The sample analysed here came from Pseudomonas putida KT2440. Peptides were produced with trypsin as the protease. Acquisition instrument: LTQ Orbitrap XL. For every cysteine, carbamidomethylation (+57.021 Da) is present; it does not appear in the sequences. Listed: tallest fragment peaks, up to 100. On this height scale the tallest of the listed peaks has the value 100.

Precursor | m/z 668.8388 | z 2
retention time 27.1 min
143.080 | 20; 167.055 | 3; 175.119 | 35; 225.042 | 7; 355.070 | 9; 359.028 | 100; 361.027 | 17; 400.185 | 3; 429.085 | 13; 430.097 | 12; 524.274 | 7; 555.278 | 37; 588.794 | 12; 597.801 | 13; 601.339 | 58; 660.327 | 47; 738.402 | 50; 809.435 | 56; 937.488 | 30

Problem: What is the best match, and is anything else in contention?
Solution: {"AAEQQAHGAQAVR": "99%"}

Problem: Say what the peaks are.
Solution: 601.339 (y6) | 809.435 (y8) | 738.402 (y7) | 660.327 (p-NH3++) | 175.119 (y1) | 937.488 (y9) | 143.080 (b2) | 597.801 (y11++) | 588.794 (y11-H2O++) | 400.185 (b4)